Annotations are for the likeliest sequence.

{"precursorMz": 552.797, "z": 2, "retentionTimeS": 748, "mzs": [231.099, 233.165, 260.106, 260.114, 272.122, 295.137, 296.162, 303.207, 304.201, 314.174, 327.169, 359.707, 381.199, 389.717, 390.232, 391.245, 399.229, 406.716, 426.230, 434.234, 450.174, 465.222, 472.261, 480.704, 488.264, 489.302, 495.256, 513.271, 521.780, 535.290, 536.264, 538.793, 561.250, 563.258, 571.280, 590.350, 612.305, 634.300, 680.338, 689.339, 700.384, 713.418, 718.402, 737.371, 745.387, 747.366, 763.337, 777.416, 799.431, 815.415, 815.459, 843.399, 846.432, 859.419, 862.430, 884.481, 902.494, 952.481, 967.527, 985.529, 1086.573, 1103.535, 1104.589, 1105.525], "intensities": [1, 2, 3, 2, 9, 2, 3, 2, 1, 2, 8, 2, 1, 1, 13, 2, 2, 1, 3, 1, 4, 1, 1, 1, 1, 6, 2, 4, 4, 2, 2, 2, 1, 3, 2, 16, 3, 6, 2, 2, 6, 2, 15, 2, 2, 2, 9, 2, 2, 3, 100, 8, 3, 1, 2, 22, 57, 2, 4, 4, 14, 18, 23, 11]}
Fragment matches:
303.21 → y3 +GVK
390.23 → y4 +S
489.30 → y5 +V
590.35 → y6 +T
718.40 → y7 +Q
359.71 → y7^2
815.46 → y8 +P
902.49 → y9 +S
859.42 → b9
399.23 → y8-H2O^2
884.48 → y9-H2O
985.53 → y10-H2O
272.12 → b3-H2O
1104.59 → precursor
Best candidate: TTSPQTVSGVK [confident]
Elemental formula: C46H81N13O18
Theoretical neutral mass: 1103.5823 Da
Share of listed intensity explained: 62%
Bonds covered: 8 of 10
From protein: Catalase (Amuc_2070, B2UPA8)
Protein positions: 479-489
Termini: one end was not made by the enzyme
Stretches of unproven order: V10-K11

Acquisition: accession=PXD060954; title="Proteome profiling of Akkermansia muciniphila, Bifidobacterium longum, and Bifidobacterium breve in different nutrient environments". In terms of species, the sample is from Akkermansia muciniphila ATCC BAA-835. Sample details: strain: ATCC BAA-835; treatment: monoculture; medium: BHI base medium; material: cell pellet; time: 24 h. Protein digestion was performed with trypsin. The instrument used was timsTOF Pro.